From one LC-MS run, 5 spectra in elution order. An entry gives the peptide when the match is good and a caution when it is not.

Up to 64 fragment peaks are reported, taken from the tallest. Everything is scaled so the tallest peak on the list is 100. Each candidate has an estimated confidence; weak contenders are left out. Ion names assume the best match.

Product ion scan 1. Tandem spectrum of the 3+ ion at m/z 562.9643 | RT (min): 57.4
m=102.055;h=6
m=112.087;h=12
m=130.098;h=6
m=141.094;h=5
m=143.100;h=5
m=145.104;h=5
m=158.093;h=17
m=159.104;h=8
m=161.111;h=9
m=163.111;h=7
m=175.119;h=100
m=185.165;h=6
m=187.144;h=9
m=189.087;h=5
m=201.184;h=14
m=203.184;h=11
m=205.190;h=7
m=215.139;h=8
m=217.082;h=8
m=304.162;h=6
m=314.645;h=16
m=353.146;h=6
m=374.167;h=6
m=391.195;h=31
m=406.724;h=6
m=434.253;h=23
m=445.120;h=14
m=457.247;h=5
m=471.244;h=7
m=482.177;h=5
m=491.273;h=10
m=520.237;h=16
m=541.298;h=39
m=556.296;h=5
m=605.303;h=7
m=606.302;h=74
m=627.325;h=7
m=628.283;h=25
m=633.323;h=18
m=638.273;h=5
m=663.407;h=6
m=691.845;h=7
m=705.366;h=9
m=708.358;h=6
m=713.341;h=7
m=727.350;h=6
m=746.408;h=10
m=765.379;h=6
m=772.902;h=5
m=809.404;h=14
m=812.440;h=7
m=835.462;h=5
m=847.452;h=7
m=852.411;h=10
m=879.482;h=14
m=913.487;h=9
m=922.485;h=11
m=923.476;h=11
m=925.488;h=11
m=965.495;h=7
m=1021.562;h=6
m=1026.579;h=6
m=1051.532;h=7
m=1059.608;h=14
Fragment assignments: 175.119 = y1, 391.195 = y3, 628.283 = b3, 434.253 = b1, 633.323 = y5, 158.093 = y1-NH3, 520.237 = y4, 1059.608 = y9, 112.087 = R-NH3 immonium, 923.476 = b6-H2O, 746.408 = y6, 491.273 = b2, 627.325 = y11++, 847.452 = y7, 374.167 = y3-NH3, 102.055 = E immonium, 727.350 = b4, 304.162 = y2
Best hit: (itraq8)-EGDVLTLLESER with a sodium ion in place of a proton (+21.982 Da); the site is not settled - strong, 90%
Source protein: Small ribosomal subunit protein eS28 (Rps28, P62859) | Position in protein: 52-63

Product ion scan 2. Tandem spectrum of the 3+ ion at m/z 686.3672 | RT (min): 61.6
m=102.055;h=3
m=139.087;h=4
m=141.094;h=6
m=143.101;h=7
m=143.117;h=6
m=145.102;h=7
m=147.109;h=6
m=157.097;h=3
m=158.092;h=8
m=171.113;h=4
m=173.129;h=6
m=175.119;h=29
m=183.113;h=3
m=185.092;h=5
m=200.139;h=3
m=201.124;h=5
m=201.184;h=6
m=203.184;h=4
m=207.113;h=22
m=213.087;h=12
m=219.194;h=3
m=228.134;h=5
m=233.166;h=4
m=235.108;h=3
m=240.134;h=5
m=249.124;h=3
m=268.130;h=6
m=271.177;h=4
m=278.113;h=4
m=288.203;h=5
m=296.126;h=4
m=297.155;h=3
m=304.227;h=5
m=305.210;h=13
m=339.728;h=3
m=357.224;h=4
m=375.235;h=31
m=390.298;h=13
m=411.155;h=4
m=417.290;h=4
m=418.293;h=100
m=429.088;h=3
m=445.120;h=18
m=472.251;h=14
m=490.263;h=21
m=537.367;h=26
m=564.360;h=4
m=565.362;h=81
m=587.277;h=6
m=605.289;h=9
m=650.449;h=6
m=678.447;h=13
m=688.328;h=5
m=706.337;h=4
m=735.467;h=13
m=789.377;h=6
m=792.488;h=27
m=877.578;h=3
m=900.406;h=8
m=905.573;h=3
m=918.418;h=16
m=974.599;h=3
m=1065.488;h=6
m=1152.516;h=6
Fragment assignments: nothing assigned
Best hit: no reliable match

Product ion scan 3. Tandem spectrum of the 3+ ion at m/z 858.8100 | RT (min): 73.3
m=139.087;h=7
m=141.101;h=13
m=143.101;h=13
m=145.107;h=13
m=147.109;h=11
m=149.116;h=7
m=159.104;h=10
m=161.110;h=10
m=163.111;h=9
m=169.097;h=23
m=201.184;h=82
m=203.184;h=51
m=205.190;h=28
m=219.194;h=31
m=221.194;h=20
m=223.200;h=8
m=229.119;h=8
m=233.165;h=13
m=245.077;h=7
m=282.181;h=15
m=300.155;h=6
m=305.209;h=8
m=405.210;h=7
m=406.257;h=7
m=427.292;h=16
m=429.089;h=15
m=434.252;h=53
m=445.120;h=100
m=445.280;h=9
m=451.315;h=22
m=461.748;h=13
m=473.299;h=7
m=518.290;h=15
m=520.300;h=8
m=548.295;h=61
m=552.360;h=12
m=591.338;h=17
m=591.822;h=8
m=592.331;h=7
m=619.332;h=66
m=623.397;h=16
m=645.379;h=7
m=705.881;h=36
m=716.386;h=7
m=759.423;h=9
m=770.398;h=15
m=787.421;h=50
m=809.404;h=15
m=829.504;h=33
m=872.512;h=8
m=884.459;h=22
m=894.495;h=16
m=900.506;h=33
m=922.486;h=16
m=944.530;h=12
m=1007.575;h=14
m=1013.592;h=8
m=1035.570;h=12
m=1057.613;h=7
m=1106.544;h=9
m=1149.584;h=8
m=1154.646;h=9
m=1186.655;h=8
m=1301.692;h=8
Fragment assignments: nothing assigned
Best hit: none found

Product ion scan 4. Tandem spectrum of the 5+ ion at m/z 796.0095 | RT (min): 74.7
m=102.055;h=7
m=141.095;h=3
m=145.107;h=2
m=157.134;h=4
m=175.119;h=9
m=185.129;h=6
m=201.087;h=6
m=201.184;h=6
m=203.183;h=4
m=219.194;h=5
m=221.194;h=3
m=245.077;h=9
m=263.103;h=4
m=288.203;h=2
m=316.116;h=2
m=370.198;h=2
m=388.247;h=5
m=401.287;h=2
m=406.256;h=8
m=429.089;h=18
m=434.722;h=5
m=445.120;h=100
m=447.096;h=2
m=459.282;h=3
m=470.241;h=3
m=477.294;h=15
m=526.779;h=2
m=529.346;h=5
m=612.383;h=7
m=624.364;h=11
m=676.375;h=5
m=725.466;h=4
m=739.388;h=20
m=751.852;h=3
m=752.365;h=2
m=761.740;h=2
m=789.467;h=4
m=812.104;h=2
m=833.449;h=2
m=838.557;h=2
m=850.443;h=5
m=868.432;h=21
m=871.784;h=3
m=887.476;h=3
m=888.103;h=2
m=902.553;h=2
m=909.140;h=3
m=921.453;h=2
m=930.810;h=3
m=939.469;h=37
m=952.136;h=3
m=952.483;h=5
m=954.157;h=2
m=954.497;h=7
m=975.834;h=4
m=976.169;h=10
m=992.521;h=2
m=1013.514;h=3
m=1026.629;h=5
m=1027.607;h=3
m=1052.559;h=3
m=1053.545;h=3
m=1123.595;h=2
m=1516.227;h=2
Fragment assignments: 939.469 = b6, 868.432 = b5, 739.388 = b4, 477.294 = b2, 624.364 = b3, 175.119 = y1, 406.256 = b1, 102.055 = E immonium, 612.383 = y5-CH4SO, 529.346 = y4, 676.375 = y5, 1026.629 = y9-CH4SO, 725.466 = y6-CH4SO, 789.467 = y6, 1052.559 = b7, 459.282 = b2-H2O, 1053.545 = b7 M+1, 288.203 = y2, 316.116 = int DEA, 921.453 = b6-H2O, 902.553 = y7, 838.557 = y7-CH4SO, 1123.595 = b8, 401.287 = y3
Best hit: (itraq8)-TAFDEAIAELDTLNEESYK(itraq8)DSTLIM(ox)QLLR + a sodium ion in place of a proton (+21.982 Da) (site open) - strong, 90%
Source protein: 14-3-3 protein beta/alpha (Ywhab, P35213) | Position in protein: 196-224

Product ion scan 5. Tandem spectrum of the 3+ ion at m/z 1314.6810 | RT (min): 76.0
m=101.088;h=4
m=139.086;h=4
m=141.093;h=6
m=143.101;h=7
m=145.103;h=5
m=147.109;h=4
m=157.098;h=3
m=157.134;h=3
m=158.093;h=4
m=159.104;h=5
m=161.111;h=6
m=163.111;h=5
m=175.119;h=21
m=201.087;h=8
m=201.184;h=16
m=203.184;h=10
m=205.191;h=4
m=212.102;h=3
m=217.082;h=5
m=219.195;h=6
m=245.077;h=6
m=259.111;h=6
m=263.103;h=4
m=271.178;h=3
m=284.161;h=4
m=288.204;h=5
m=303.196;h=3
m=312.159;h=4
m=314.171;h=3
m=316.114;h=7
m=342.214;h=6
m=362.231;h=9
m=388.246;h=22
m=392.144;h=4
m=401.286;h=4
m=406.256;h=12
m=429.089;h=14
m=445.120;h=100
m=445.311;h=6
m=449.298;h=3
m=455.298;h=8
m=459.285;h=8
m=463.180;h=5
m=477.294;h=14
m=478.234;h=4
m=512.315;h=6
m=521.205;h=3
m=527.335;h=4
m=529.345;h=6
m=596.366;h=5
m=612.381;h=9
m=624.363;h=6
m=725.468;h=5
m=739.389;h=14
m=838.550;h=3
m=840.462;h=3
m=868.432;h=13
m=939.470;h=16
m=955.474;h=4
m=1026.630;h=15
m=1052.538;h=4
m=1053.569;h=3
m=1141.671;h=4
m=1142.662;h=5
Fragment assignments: 175.119 = y1, 939.470 = b6, 1026.630 = y9-CH4SO, 477.294 = b2, 739.389 = b4, 868.432 = b5, 406.256 = b1, 612.381 = y5-CH4SO, 459.285 = b2-H2O, 316.114 = int DEA, 529.345 = y4, 624.363 = b3, 512.315 = y4-NH3, 725.468 = y6-CH4SO, 596.366 = a3, 463.180 = int AFDE, 288.204 = y2, 401.286 = y3, 1052.538 = b7, 158.093 = y1-NH3, 392.144 = int FDE, 449.298 = a2, 838.550 = y7-CH4SO, 271.178 = y2-NH3, 314.171 = int EAI
Best hit: (itraq8)-TAFDEAIAELDTLNEDSYK(itraq8)DSTLIM(ox)QLLR picked at isotope +2 - moderate, 75%; else (itraq8)-TAFDEAIAELDTLN(deam)EDSYK(itraq8)DSTLIM(ox)QLLR picked at isotope +1 - very weak, 15%
The extra dalton could be deamidation or an isotope peak.
Source protein: 14-3-3 protein theta (Ywhaq, P68255) | Position in protein: 194-222

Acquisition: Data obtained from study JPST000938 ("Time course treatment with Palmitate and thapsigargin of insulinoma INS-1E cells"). The biological source of the sample is Rattus rattus. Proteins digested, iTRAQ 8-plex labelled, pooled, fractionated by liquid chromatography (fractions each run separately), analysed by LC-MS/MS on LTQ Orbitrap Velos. Recorded for this sample: material: INS-1E insulinoma cells; strain: INS-1E. Digested with trypsin. MS2 spectra: HCD, acquired on LTQ Orbitrap Velos.